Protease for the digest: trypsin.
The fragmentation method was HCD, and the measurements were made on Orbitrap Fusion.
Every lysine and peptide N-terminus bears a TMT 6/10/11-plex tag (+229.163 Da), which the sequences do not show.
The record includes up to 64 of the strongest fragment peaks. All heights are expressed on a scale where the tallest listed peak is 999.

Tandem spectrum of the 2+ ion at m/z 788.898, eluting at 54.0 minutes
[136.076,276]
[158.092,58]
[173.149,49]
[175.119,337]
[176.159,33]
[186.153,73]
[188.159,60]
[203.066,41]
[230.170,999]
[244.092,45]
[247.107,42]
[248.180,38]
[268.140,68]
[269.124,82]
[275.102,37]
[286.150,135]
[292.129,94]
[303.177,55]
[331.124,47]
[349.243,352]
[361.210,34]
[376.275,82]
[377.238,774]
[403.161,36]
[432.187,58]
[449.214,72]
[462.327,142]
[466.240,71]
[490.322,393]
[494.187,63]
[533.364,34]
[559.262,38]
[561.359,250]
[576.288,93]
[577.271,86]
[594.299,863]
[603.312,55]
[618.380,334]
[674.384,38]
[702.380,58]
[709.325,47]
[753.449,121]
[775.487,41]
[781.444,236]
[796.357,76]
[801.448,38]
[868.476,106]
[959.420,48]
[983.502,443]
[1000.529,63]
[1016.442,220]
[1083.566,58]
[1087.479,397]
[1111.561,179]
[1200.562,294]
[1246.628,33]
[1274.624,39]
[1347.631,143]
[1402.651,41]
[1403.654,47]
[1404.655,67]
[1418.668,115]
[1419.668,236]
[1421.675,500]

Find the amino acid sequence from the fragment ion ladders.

The precursor at m/z 788.898, charge 2+, has a neutral mass of 1575.781 Da.

Start at 19.018 (water plus a proton) and follow the y series from the C-terminus:
y1 175.119: +156.101 = R
y2 303.177: +128.058 = Q
y3 466.240: +163.063 = Y
y4 594.299: +128.059 = Q
y5 709.325: +115.026 = D
y6 796.357: +87.032 = S
y7 959.420: +163.063 = Y
y8 1016.442: +57.022 = G
y9 1087.479: +71.037 = A
y10 1200.562: +113.083 = L/I
Last y ion to whole peptide (MH+): 376.23 = F with the terminal +229.16

The b ladder begins at 1.007 (a proton) and is read from the N-terminus:
b1 377.238: +376.231 = F with the terminal +229.16
b2 490.322: +113.084 = L/I
b3 561.359: +71.037 = A
b4 618.380: +57.021 = G
b5 781.444: +163.064 = Y
b6 868.476: +87.032 = S
b7 983.502: +115.026 = D
b8 1111.561: +128.059 = Q
b9 1274.624: +163.063 = Y
Remainder from the last b ion to MH+ minus water: 284.15 = possibly Q + R (order not shown)

The peptide FIAGYSDQYQR is the match, with a theoretical mass of 1575.788 Da. These steps cannot tell L from I.

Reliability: high
Fragment matches: 230.17 is intact tag | 594.30 is y4 | 377.24 is b1 | 983.50 is b7 | 1087.48 is y9 | 490.32 is b2 | 349.24 is a1 | 175.12 is y1 | 618.38 is b4 | 1200.56 is y10 | 136.08 is Imm-Y | 561.36 is b3 | 781.44 is b5 | 1016.44 is y8 | 1111.56 is b8 | 462.33 is a2 | 286.15 is y2-NH3 | 753.45 is a5 | 868.48 is b6 | 292.13 is internal-QY | 576.29 is y4-H2O | 577.27 is y4-NH3 | 796.36 is y6 | 449.21 is y3-NH3 | 466.24 is y3 | 494.19 is internal-YSDQ | 158.09 is y1-NH3 | 1083.57 is a8 | 303.18 is y2 | 959.42 is y7 | 331.12 is internal-SDQ | 709.33 is y5 | 244.09 is internal-DQ | 203.07 is internal-SD | 1274.62 is b9 | 533.36 is a3 | 1246.63 is a9